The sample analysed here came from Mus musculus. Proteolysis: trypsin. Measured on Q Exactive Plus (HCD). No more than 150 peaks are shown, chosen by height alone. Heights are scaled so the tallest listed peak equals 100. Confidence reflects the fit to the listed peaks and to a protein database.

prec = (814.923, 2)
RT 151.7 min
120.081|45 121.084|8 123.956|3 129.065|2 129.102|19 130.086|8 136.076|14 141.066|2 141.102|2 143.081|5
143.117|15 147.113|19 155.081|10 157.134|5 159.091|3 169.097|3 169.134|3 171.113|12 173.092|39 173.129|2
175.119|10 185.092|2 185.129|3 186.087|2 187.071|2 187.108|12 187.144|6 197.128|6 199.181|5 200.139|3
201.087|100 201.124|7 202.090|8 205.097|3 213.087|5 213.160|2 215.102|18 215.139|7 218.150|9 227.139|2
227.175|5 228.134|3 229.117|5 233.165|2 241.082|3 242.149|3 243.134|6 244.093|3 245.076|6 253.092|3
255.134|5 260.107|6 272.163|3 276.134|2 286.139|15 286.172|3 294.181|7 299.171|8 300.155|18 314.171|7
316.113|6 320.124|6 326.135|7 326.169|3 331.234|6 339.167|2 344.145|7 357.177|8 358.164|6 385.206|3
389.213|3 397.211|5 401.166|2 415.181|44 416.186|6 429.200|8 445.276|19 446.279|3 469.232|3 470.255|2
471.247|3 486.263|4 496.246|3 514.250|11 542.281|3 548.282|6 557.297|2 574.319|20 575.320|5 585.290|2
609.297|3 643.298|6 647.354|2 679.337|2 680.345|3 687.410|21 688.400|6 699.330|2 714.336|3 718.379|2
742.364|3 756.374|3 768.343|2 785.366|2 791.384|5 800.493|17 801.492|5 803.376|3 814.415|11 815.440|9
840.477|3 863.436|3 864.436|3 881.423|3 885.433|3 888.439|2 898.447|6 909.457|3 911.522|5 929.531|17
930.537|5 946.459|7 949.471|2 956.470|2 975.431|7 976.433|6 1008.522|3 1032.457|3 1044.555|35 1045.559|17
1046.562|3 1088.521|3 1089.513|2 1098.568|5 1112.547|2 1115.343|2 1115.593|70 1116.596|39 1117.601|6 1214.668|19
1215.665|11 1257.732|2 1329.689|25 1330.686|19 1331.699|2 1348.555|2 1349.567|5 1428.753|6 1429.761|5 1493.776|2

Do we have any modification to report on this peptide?
No, none.

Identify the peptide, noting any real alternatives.
* AEVDVADELLENLAK | almost certain

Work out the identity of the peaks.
{"129.102": "y(1)-H2O", "130.086": "y(1)-NH3", "143.117": "VA-CO internal", "147.113": "y(1)", "157.134": "LA-CO internal", "171.113": "VA internal", "173.092": "a(2)", "185.129": "LA internal", "187.071": "AD internal", "187.108": "VD-CO internal", "199.181": "LL-CO internal", "200.139": "y(2)-H2O", "201.087": "b(2)", "201.124": "y(2)-NH3", "202.090": "b(2) iso1", "215.102": "VD internal", "215.139": "EL-CO internal", "218.150": "y(2)", "227.175": "LL internal", "228.134": "NL internal", "229.117": "EV internal", "243.134": "EL internal", "244.093": "EN internal", "245.076": "DE internal", "272.163": "a(3)", "286.139": "DVA internal", "299.171": "NLA internal", "300.155": "b(3)", "314.171": "VDV internal", "316.113": "ADE internal", "326.135": "EVD-H2O internal", "331.234": "y(3)", "339.167": "LEN-H2O internal", "344.145": "EVD internal", "357.177": "LEN internal", "358.164": "DEL internal", "385.206": "VDVA internal", "401.166": "DVAD internal", "415.181": "b(4)", "416.186": "b(4) iso1", "429.200": "ADEL internal", "445.276": "y(4)", "446.279": "y(4) iso1", "471.247": "DELL internal", "514.250": "b(5)", "557.297": "y(5)-NH3", "574.319": "y(5)", "575.320": "y(5) iso1", "585.290": "b(6)", "800.493": "y(7)", "801.492": "y(7) iso1", "911.522": "y(8)-H2O", "929.531": "y(8)", "930.537": "y(8) iso1", "1044.555": "y(9)", "1045.559": "y(9) iso1", "1046.562": "y(9) iso2", "1098.568": "y(10)-NH3", "1115.593": "y(10)", "1116.596": "y(10) iso1", "1117.601": "y(10) iso2", "1214.668": "y(11)", "1215.665": "y(11) iso1", "1329.689": "y(12)", "1330.686": "y(12) iso1", "1331.699": "y(12) iso2", "1428.753": "y(13)", "1429.761": "y(13) iso1"}

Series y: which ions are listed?
y1, y2, y3, y4, y5, y7, y8, y9, y10, y11, y12 and y13.

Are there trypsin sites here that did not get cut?
No site was missed.

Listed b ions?
b2, b3, b4, b5 and b6.

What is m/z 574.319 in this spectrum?
The peak at m/z 574.319 is y(5): the last 5 residues (ENLAK), charge 1+.